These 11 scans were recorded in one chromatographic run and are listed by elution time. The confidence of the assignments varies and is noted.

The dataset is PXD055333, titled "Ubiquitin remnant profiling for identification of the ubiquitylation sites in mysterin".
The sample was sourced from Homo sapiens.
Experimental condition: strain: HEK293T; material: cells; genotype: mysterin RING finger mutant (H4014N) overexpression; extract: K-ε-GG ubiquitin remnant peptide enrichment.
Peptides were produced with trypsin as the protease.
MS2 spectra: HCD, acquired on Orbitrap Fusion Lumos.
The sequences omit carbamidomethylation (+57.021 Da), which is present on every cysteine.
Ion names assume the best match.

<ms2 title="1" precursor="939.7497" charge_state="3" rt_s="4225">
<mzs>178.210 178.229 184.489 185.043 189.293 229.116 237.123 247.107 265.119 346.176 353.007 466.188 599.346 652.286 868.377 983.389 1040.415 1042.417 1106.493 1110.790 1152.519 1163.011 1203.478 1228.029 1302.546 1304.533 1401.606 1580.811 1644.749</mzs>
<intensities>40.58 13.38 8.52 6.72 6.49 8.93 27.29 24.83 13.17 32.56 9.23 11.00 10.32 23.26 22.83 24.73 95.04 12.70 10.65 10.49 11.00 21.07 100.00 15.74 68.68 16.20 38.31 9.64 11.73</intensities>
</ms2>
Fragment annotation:
- y3 +MCR, 466.188
- y5 +SV, 652.286
- y7 +TD, 868.377
- y8 +D, 983.389
- y9 +G, 1040.415
- y10 +Y, 1203.478
- y11 +V, 1302.546
- y12 +V, 1401.606
- y20++, 1163.011
- b2 +YT, 265.119
- b2-H2O, 247.107
- b3-H2O, 346.176
- a2, 237.123
- internal VE, 229.116
Interpretation: YTVEN(deam)GYSTSAK(gg)VVYGDTDSVMCR
Assignment confidence: strong, 90%
Theoretical neutral mass: 2816.2269 Da
Precursor error: +0.1 ppm
Order not fixed by the main ion series: Y1-T2, V3-E4, N5-K12, T18-D19, S20-V21, M22-R24

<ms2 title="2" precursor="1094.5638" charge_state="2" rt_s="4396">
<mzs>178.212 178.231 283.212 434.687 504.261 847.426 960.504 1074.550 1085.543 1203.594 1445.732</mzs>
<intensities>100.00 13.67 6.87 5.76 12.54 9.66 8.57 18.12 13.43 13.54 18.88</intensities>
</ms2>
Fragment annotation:
- y8, 847.426
- y9 +L, 960.504
- y10 +N, 1074.550
- y11 +E, 1203.594
- y12 +K(gg), 1445.732
- parent-NH3++, 1085.543
Interpretation: VALGNTWK(gg)ENLTELSGGQR selected as M+1
Assignment confidence: strong, 90%
Theoretical neutral mass: 2186.1080 Da
Order not fixed by the main ion series: V1-W7, T12-R19

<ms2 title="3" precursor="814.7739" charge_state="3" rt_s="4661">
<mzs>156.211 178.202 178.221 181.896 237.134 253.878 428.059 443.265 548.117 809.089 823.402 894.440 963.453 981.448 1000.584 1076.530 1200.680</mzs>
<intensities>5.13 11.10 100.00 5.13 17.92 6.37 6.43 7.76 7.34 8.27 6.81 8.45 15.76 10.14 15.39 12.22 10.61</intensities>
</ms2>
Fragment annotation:
- y7, 1000.584
- y9 +SL, 1200.680
- b2 +VH, 237.134
- b7, 823.402
- b8 +A, 894.440
- b9 +S, 981.448
- b9-H2O, 963.453
- b10-H2O, 1076.530
- internal SLK(gg), 443.265
Interpretation: VHQLEDTASIFSLK(gg)EIQLQK selected as M+1
Assignment confidence: strong, 90%
Theoretical neutral mass: 2440.2962 Da
Order not fixed by the main ion series: V1-H2, Q3-T7, I10-F11, S12-L13, K14-K20

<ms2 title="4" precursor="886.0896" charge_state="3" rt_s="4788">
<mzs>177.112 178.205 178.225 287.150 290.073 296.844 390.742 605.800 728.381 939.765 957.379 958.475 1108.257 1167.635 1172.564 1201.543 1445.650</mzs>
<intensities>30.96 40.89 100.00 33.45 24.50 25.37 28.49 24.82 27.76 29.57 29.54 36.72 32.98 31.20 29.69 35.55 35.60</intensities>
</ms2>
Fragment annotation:
- y7, 958.475
- y9 +NE, 1201.543
- y11 +PF, 1445.650
Interpretation: LEQCPLQLNNPFNEYSK(gg)FDGK selected as M+1
Assignment confidence: weak, 40%
Runners-up: LEQCPLQLNNPFNEYSKFDGK(gg) selected as M+1, very weak, 20%; none of these, weak, 40%
These differ only in where the modification sits.

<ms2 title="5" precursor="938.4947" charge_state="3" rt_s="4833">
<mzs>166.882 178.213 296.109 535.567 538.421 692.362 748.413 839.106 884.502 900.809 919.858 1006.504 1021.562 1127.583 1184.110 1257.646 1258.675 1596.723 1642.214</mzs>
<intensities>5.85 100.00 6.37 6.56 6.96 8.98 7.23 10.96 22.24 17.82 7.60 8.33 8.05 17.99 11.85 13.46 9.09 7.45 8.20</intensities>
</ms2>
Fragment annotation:
- y7, 884.502
- y8 +H, 1021.562
- y11++ +SQF, 692.362
- y15++, 1006.504
- y16++ +K(gg), 1127.583
- y17++ +L, 1184.110
- y18++ +F, 1257.646
- y20+++ +SV, 900.809
Interpretation: LSVFLK(gg)K(gg)QEESQFHPLEWLAR
Assignment confidence: weak, 40%
Runners-up: none of these, weak, 60%

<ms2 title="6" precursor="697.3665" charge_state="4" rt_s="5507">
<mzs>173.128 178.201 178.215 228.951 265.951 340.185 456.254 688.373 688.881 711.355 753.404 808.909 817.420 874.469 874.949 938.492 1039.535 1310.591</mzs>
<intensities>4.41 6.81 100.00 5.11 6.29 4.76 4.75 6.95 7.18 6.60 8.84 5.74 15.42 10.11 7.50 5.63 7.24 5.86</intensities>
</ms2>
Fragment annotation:
- y11++, 688.373
- y13++ +EE, 817.420
- b5, 711.355
- b8 +LSQ, 1039.535
- y13-NH3++, 808.909
- y11++ 13C, 688.881
Interpretation: FRPFYLSQLEESVEEDVKSLK(gg)K selected as M+1
Assignment confidence: very weak, 30%
Runners-up: FRPFYLSQLEESVEEDVK(gg)SLKK selected as M+1, very weak, 25%; none of these, weak, 45%
These differ only in where the modification sits.

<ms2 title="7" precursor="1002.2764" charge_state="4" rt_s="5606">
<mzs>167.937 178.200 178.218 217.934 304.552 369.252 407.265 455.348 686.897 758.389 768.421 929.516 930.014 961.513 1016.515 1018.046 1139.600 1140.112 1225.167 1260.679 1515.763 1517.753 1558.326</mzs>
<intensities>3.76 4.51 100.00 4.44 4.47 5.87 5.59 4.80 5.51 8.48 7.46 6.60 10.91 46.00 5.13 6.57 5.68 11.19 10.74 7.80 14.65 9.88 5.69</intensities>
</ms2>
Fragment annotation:
- y13, 1515.763
- y13++, 758.389
- y17++, 961.513
- y18++ +L, 1018.046
- b4, 369.252
- y17-CH4SO++, 929.516
- internal PPLV, 407.265
- y17-CH4SO++ 13C, 930.014
Interpretation: LIAALSTPSQQVQESVASCLPPLVPAIK(gg)EDAGGM(ox)IQR selected as M+1
Assignment confidence: weak, 60%
Runners-up: none of these, weak, 40%

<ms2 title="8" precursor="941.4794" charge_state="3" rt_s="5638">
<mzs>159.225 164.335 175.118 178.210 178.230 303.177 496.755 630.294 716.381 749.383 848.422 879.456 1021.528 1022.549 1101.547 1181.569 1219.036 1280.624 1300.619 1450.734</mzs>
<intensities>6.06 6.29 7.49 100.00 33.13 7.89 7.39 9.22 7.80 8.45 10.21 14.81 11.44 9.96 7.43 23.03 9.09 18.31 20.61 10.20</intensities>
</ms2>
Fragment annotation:
- y1 +R, 175.118
- y6, 716.381
- y7 +Y, 879.456
- y9 +AA, 1021.528
- y10 +C, 1181.569
- y11 +V, 1280.624
- y13 +GI, 1450.734
Interpretation: YQNLK(gg)PIGSGAQGIVCAAYDAILER selected as M+1
Assignment confidence: weak, 55%
Runners-up: YQN(deam)LK(gg)PIGSGAQGIVCAAYDAILER, very weak, 20%; YQ(deam)NLK(gg)PIGSGAQGIVCAAYDAILER, very weak, 5%; none of these, very weak, 20%
Either deamidation, or the instrument picked a heavier isotope.

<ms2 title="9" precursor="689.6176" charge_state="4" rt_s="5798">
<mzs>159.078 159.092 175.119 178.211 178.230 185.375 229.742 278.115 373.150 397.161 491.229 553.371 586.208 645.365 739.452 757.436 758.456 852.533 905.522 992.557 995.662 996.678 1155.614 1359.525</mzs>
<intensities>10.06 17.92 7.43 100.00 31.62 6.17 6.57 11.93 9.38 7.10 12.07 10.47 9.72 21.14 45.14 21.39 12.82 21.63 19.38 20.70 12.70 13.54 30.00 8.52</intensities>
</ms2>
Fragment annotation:
- y1 +R, 175.119
- y4 +K(gg)EV, 645.365
- y5 +L, 758.456
- y6 +F, 905.522
- y7 +S, 992.557
- y8 +Y, 1155.614
- b5, 553.371
- b6 +W, 739.452
- b7 +L, 852.533
- W immonium, 159.092
Interpretation: KPTLLWLQQFDTEYSFLK(gg)EVR
Assignment confidence: strong, 90%
Theoretical neutral mass: 2754.4381 Da
Precursor error: +1.2 ppm
Cleavage: one end was not made by the enzyme
Order not fixed by the main ion series: K1-L5, Q8-E13, K18-V20

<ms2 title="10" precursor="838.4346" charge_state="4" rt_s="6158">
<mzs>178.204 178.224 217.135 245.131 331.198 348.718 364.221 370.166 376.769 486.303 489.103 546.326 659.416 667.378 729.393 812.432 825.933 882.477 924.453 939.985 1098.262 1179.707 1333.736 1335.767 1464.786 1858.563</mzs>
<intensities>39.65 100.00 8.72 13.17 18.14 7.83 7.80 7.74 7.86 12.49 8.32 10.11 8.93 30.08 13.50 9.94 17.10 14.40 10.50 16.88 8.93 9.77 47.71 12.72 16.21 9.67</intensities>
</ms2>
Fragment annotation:
- y3 +PSK, 331.198
- y5 +SK, 546.326
- y6 +L, 659.416
- y12, 1333.736
- y12++, 667.378
- y13 +M, 1464.786
- y15++ +GE, 825.933
- y16++ +I, 882.477
- y17++ +D, 939.985
- b2 +LM, 245.131
- b5 +EK(gg)I, 729.393
- a2, 217.135
Interpretation: LMEK(gg)ILQMAEGIDIGEMPSYDLVLSKPSK selected as M+1
Assignment confidence: strong, 90%
Theoretical neutral mass: 3348.7019 Da
Order not fixed by the main ion series: L1-M2, E3-I5, L6-I12, G15-E16, P18-V23, S25-K26, P27-K29

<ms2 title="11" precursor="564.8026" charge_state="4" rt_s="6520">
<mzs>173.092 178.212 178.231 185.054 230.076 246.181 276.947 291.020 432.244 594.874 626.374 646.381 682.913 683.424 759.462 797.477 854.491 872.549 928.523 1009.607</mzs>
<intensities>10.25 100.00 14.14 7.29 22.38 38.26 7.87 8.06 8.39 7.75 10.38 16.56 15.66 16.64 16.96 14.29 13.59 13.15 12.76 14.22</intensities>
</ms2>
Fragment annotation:
- y2 +VK, 246.181
- y4 +AD, 432.244
- y6 +TL, 646.381
- y7 +L, 759.462
- y8 +L, 872.549
- y9 +H, 1009.607
- y10++ +K(gg), 626.374
- y11++ +L, 682.913
- y14++ +N(deam)DI, 854.491
- b2 +TA, 173.092
- internal DN, 230.076
Interpretation: TADNFN(deam)DILK(gg)HLLTLADVK
Assignment confidence: moderate, 75%
Runners-up: TADN(deam)FNDILK(gg)HLLTLADVK, very weak, 10%